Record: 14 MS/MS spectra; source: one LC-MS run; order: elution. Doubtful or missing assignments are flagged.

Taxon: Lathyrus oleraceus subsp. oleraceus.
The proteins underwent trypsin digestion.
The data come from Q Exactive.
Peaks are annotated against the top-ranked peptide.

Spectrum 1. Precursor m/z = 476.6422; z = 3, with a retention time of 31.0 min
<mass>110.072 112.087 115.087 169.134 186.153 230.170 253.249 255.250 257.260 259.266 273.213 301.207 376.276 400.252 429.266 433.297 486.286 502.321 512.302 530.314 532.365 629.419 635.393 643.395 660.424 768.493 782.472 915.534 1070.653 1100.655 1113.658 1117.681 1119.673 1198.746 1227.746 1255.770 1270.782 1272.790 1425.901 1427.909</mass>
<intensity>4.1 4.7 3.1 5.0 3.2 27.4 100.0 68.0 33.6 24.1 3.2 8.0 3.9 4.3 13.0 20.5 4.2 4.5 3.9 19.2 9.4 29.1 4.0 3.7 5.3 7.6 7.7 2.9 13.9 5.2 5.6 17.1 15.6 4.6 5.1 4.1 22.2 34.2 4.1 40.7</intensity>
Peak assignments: 1427.909 [parent], 629.419 [y4], 230.170 [cleaved tag], 433.297 [y2], 530.314 [b3], 429.266 [b2], 532.365 [y3], 301.207 [b1], 782.472 [b5-NH3], 768.493 [y5-NH3], 112.087 [immonium R-NH3], 502.321 [a3], 400.252 [b5²⁺], 376.276 [y1], 512.302 [b3-H2O], 643.395 [b4], 273.213 [a1]
Proposed peptides:
  [TMT6plex]-AQTIRPVGK[TMT6plex] (prob. 99%)
Modifications: a TMT 6/10/11-plex tag on the N-terminus and a TMT 6/10/11-plex tag on K9 | Chemical formula: C58[13C]8H116N16[15N]2O16 | Explained intensity: 35% | Taxon: Pisum sativum

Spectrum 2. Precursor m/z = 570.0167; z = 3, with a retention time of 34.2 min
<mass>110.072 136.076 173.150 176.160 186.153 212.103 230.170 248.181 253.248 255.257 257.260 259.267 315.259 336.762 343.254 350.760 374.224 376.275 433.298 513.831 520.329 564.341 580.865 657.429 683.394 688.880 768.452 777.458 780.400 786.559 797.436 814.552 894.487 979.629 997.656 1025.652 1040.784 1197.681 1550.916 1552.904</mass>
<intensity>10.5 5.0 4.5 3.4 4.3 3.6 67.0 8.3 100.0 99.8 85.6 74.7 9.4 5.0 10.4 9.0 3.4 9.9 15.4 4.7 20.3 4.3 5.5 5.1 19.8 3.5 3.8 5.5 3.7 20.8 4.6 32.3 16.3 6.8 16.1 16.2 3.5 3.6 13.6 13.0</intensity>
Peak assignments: 230.170 [cleaved tag], 814.552 [b3], 786.559 [a3], 520.329 [y3], 683.394 [y4], 894.487 [y6], 1025.652 [b5], 997.656 [a5], 433.298 [y2], 343.254 [b1], 376.275 [y1], 315.259 [a1], 350.760 [b2²⁺], 136.076 [immonium Y], 797.436 [y5], 564.341 [parent-NH3³⁺]
Proposed peptides:
  [TMT6plex]-IK[TMT6plex]NPNYSGK[TMT6plex] (prob. 99%)
Modifications: a TMT 6/10/11-plex tag on the N-terminus, a TMT 6/10/11-plex tag on K2 and a TMT 6/10/11-plex tag on K9 | Chemical formula: C69[13C]12H133N16[15N]3O20 | Explained intensity: 37% | Taxon: Pisum sativum

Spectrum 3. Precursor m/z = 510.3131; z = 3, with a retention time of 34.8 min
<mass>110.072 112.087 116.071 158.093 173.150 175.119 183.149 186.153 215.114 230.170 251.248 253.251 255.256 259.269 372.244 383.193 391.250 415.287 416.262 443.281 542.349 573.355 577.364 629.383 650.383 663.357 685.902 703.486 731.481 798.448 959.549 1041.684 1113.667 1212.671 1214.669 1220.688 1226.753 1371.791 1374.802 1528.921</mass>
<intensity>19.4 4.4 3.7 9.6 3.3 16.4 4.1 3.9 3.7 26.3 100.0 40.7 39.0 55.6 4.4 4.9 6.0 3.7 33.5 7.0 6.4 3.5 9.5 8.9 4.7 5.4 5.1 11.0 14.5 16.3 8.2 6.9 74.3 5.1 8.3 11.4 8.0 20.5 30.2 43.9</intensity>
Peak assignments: 1113.667 [b7], 1528.921 [parent], 416.262 [y4], 230.170 [cleaved tag], 175.119 [y1], 798.448 [y8], 731.481 [b3], 703.486 [a3], 158.093 [y1-NH3], 1226.753 [b8], 383.193 [internal PIGD], 112.087 [immonium R-NH3], 215.114 [y2-NH3]
Proposed peptides:
  [TMT6plex]-SGK[TMT6plex]PIGDIAGR (prob. 90%)
Modifications: a TMT 6/10/11-plex tag on the N-terminus and a TMT 6/10/11-plex tag on K3 | Chemical formula: C61[13C]8H119N17[15N]2O19 | Explained intensity: 39% | Taxon: Pisum sativum

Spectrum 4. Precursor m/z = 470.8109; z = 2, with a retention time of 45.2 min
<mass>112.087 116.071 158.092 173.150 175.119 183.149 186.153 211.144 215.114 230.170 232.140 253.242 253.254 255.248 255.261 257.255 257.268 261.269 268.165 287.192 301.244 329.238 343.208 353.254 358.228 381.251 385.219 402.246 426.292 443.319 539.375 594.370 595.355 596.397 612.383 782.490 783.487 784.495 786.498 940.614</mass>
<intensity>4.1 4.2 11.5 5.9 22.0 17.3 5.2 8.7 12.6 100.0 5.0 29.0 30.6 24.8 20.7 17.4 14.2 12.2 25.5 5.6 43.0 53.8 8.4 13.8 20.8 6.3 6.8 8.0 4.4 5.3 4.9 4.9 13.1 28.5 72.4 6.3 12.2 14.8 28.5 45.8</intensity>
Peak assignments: 230.170 [cleaved tag], 612.383 [y6], 329.238 [b1], 940.614 [parent], 301.244 [a1], 596.397 [b4], 268.165 [internal PIG], 175.119 [y1], 595.355 [y6-NH3], 215.114 [y2-NH3], 158.092 [y1-NH3], 402.246 [y4], 385.219 [y4-NH3], 381.251 [internal PIGI], 232.140 [y2], 539.375 [b3], 426.292 [b2], 112.087 [immonium R-NH3]
Proposed peptides:
  [TMT6plex]-VPIGIGR (prob. 99%)
Modifications: a TMT 6/10/11-plex tag on the N-terminus | Chemical formula: C40[13C]4H78N11[15N]O10 | Explained intensity: 60%

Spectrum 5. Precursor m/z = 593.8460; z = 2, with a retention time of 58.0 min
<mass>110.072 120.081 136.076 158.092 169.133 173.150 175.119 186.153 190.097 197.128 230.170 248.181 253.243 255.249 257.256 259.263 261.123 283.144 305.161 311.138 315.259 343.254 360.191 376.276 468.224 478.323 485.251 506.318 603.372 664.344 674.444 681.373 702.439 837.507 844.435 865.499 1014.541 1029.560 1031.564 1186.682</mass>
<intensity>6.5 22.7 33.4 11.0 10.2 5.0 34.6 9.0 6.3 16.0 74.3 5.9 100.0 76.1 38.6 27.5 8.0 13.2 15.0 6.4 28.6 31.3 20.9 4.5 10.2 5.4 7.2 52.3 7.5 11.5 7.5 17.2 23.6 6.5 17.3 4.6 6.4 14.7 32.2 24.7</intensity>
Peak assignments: 230.170 [cleaved tag], 506.318 [b2], 175.119 [y1], 136.076 [immonium Y], 343.254 [b1], 315.259 [a1], 1186.682 [parent], 702.439 [b4], 120.081 [immonium F], 360.191 [internal YPV], 844.435 [y6], 681.373 [y5], 305.161 [y2-NH3], 664.344 [y5-NH3], 158.092 [y1-NH3], 468.224 [y3-NH3], 674.444 [a4], 603.372 [b3], 485.251 [y3], 837.507 [a5], 478.323 [a2], 865.499 [b5]
Proposed peptides:
  [TMT6plex]-IYPVYFR (prob. 99%)
Modifications: a TMT 6/10/11-plex tag on the N-terminus | Chemical formula: C57[13C]4H88N11[15N]O12 | Explained intensity: 55% | Taxon: Pisum sativum

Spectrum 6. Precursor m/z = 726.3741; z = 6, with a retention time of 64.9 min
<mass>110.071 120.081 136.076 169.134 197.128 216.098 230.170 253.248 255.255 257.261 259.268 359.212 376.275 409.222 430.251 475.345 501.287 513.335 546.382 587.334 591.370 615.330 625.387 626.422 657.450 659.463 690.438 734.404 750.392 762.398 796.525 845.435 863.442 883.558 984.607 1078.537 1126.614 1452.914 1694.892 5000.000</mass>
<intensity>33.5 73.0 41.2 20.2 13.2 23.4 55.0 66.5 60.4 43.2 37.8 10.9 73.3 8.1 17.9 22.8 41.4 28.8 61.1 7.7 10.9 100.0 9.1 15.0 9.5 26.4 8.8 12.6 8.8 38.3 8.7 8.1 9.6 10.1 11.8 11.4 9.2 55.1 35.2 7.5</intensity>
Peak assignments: 615.330 [b4], 376.275 [y1], 120.081 [immonium F], 546.382 [y3], 230.170 [cleaved tag], 501.287 [b3], 136.076 [immonium Y], 762.398 [b5], 1694.892 [y13], 110.071 [immonium H], 659.463 [y4], 216.098 [internal SQ], 475.345 [y2], 169.134 [internal PV-CO], 430.251 [b2], 197.128 [internal PV], 734.404 [a5], 984.607 [y7], 1078.537 [b8], 359.212 [b1], 883.558 [y6], 863.442 [b6], 796.525 [y5], 409.222 [internal SHIA], 845.435 [b6-H2O], 587.334 [a4]
Proposed peptides:
  [+229.1629]-EAANFTSQVIIM[+15.9949]NHPGQIGNGYAPVLDC[+45.9877]HTSHIAVK[+229.1629] (prob. 90%)

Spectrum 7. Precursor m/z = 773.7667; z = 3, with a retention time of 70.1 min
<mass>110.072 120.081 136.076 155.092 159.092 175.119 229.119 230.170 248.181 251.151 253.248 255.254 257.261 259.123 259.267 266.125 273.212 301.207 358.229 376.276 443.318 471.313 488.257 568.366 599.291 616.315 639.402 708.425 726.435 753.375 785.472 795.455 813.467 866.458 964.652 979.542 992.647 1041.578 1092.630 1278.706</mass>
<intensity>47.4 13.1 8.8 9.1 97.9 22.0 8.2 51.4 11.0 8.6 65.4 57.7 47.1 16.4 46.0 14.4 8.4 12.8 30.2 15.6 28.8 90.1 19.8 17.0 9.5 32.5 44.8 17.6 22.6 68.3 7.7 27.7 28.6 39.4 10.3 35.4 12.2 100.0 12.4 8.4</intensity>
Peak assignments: 1041.578 [b9], 159.092 [immonium W], 471.313 [b3], 753.375 [y6], 230.170 [cleaved tag], 110.072 [immonium H], 639.402 [b5], 866.458 [y7], 979.542 [y8], 616.315 [y5], 358.229 [b2], 443.318 [a3], 813.467 [b7], 795.455 [b7-H2O], 726.435 [b6], 175.119 [y1], 488.257 [y4], 708.425 [b6-H2O], 568.366 [b4], 266.125 [internal HQ], 301.207 [b1], 1092.630 [y9], 599.291 [y5-NH3], 251.151 [internal LH], 1278.706 [y10], 273.212 [a1], 229.119 [internal ID], 785.472 [a7]
Proposed peptides:
  [TMT6plex]-AGLPASSIDWLLLHQANQR (prob. 99%)
Modifications: a TMT 6/10/11-plex tag on the N-terminus | Chemical formula: C101[13C]4H168N29[15N]O29 | Explained intensity: 74% | Taxon: Pisum sativum

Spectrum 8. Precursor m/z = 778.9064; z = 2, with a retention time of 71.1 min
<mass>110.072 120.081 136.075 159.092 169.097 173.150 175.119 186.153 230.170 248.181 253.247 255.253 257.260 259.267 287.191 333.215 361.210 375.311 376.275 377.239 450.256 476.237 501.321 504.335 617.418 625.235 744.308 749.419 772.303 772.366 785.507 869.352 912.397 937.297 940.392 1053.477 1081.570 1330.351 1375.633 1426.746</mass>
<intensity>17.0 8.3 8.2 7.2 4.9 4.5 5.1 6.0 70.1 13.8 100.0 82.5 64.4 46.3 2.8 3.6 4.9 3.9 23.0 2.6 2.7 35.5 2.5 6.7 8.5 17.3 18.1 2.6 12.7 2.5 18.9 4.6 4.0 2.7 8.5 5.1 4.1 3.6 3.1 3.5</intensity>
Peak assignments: 230.170 [cleaved tag], 476.237 [b2], 376.275 [y1], 785.507 [y5], 744.308 [a4], 625.235 [b3], 772.303 [b4], 940.392 [b6], 617.418 [y3], 120.081 [immonium F], 504.335 [y2], 1053.477 [b7], 361.210 [b1], 869.352 [b5], 1081.570 [y7], 912.397 [a6], 333.215 [a1]
Proposed peptides:
  [+229.1629]-MDC[+45.9877]FPALQK[+229.1629] (prob. 90%)
Taxon: Pisum sativum

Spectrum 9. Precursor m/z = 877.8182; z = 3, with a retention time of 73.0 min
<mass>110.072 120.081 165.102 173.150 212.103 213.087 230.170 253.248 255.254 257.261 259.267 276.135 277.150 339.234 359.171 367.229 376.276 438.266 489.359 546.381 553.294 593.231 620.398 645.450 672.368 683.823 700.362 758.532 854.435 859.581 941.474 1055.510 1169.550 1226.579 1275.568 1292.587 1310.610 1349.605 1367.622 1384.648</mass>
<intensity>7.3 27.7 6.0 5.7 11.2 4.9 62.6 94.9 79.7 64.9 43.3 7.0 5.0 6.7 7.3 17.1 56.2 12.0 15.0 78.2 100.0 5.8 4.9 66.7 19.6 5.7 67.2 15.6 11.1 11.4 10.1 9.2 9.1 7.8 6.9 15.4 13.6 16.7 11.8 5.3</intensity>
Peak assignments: 553.294 [b3], 546.381 [y3], 700.362 [b4], 645.450 [y4], 230.170 [cleaved tag], 376.276 [y1], 120.081 [immonium F], 672.368 [a4], 367.229 [b1], 758.532 [y5], 489.359 [y2], 438.266 [b2], 1367.622 [b12-NH3], 859.581 [y6], 854.435 [b6], 941.474 [b7], 1055.510 [b8], 1169.550 [b9], 1226.579 [b10], 110.072 [immonium H], 276.135 [internal FQ], 339.234 [a1], 683.823 [b12-H2O²⁺], 1384.648 [b12], 277.150 [b3²⁺]
Proposed peptides:
  [TMT6plex]-HADFPGSNNGTGLFQTIVGLK[TMT6plex] (prob. 99%)
Modifications: a TMT 6/10/11-plex tag on the N-terminus and a TMT 6/10/11-plex tag on K21 | Chemical formula: C113[13C]8H189N29[15N]2O34 | Explained intensity: 63%

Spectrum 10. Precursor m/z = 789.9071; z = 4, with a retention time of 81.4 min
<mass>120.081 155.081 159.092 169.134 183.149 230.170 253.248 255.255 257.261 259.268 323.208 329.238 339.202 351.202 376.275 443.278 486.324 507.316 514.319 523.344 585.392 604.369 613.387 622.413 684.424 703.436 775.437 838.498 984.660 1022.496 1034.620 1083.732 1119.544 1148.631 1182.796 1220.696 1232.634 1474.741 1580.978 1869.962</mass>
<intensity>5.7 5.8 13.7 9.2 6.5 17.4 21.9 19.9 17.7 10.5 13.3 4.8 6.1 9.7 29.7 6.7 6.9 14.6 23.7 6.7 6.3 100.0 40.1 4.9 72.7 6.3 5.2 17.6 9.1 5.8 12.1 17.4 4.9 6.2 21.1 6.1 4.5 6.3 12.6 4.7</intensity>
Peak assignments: 376.275 [y1], 230.170 [cleaved tag], 1148.631 [y5], 120.081 [immonium F], 775.437 [b5]
Proposed peptides:
  [+229.1629]-LPMFGC[+45.9877]VDSSQVINEIHEC[+45.9877]K[+229.1629]K[+229.1629] (prob. 60%)

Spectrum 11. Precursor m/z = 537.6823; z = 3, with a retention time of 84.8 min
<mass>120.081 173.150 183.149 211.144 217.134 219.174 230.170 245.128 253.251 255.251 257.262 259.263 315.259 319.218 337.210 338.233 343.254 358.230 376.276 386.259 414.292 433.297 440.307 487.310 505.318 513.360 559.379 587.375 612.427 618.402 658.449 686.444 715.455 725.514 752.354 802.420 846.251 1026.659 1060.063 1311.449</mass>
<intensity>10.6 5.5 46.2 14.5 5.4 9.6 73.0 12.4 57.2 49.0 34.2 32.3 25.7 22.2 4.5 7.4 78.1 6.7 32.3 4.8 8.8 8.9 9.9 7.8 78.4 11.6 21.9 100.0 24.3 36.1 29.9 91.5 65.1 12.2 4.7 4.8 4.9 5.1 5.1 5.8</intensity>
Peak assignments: 587.375 [b3], 686.444 [b4], 505.318 [y2], 343.254 [b1], 230.170 [cleaved tag], 715.455 [y4], 183.149 [internal PL-CO], 618.402 [y3], 376.276 [y1], 658.449 [a4], 315.259 [a1], 559.379 [a3], 211.144 [internal PL], 245.128 [internal PF], 120.081 [immonium F], 440.307 [b2], 487.310 [y2-H2O], 358.230 [y4²⁺], 217.134 [internal PF-CO]
Proposed peptides:
  [TMT6plex]-LPFVPLPLEK[TMT6plex] (prob. 99%)
Modifications: a TMT 6/10/11-plex tag on the N-terminus and a TMT 6/10/11-plex tag on K10 | Chemical formula: C74[13C]8H133N13[15N]2O17 | Explained intensity: 70% | Taxon: Pisum sativum

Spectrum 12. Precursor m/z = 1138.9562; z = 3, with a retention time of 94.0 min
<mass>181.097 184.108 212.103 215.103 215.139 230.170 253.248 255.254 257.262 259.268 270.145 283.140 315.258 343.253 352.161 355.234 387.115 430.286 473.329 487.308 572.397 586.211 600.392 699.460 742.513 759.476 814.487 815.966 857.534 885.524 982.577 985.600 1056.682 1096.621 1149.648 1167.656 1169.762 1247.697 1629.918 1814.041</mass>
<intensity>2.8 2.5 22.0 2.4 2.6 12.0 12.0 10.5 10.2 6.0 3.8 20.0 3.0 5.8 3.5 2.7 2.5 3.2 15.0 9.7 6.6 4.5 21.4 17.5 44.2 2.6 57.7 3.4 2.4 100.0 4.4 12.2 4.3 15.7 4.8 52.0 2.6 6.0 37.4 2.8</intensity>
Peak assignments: 885.524 [b7], 814.487 [b6], 1167.656 [b10], 742.513 [y4], 1629.918 [y12], 212.103 [internal PN], 600.392 [b4], 283.140 [internal APN], 699.460 [b5], 1096.621 [b9], 473.329 [y2], 985.600 [y6], 230.170 [cleaved tag], 487.308 [b3], 572.397 [a4], 1247.697 [y8], 343.253 [b1], 1149.648 [b10-H2O], 982.577 [b8], 270.145 [internal PTA], 430.286 [b2], 315.258 [a1], 1814.041 [y14], 215.139 [internal TL], 184.108 [internal PN-CO], 857.534 [y5], 215.103 [internal VD]
Proposed peptides:
  [+229.1629]-ISGIVDAPNAC[+45.9877]ATLAIPTAIFDQDIRPK[+229.1629] (prob. 90%)
Taxon: Pisum sativum

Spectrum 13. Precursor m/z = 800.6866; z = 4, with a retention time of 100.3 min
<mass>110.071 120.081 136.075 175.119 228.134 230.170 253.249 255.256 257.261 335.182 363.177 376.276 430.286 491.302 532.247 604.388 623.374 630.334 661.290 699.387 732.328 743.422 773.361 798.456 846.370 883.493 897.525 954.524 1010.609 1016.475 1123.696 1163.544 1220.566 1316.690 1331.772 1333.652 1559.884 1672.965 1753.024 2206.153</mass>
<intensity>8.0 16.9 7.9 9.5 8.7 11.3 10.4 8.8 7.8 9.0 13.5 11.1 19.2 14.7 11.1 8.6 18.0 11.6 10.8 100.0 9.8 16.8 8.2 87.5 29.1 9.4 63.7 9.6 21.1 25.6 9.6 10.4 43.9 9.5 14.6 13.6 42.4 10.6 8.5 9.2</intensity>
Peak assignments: 623.374 [b3], 120.081 [immonium F], 491.302 [y2], 230.170 [cleaved tag], 376.276 [y1], 954.524 [b6], 883.493 [b5], 2206.153 [b18], 604.388 [y3], 110.071 [immonium H], 136.075 [immonium Y]
Proposed peptides:
  [TMT6plex]-VFFPYAQAAIFLVEHGADVYQIDK[TMT6plex] (prob. 90%)
Modifications: a TMT 6/10/11-plex tag on the N-terminus and a TMT 6/10/11-plex tag on K24 | Chemical formula: C148[13C]8H229N31[15N]2O39 | Explained intensity: 16% | Taxon: Pisum sativum

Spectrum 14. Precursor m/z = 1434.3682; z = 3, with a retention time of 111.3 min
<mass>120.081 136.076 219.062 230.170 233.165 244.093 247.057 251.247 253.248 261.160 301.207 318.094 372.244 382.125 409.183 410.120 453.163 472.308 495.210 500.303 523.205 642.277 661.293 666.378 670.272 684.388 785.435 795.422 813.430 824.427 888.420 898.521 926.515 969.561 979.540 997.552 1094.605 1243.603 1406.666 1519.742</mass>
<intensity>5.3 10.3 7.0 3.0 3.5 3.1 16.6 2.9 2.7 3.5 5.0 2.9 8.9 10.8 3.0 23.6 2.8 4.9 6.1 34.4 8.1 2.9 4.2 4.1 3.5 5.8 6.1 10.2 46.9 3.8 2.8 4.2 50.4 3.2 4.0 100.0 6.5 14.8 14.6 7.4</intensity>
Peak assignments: 997.552 [b8], 926.515 [b7], 813.430 [b6], 500.303 [b3], 410.120 [internal PC[+45.9877]Y], 247.057 [internal PC[+45.9877]], 1243.603 [b10], 1406.666 [b11], 136.076 [immonium Y], 795.422 [b6-H2O], 372.244 [b2], 523.205 [internal PC[+45.9877]YL], 1519.742 [b12], 219.062 [internal PC[+45.9877]-CO], 1094.605 [b9], 785.435 [a6], 684.388 [b5], 120.081 [immonium F], 301.207 [b1], 472.308 [a3], 898.521 [a7], 666.378 [b5-H2O], 979.540 [b8-H2O], 824.427 [y9-CH4SO], 233.165 [internal LF-CO], 670.272 [internal PC[+45.9877]YLF], 261.160 [internal LF], 969.561 [a8], 244.093 [internal QD], 230.170 [cleaved tag], 318.094 [internal APC[+45.9877]], 453.163 [internal DSSY], 888.420 [y9]
Proposed peptides:
  [+229.1629]-AAQPSEIAPC[+45.9877]YLFLASLQDSSYFTGQVLHPNGGM[+15.9949]IVNA (prob. 90%)
Taxon: Pisum sativum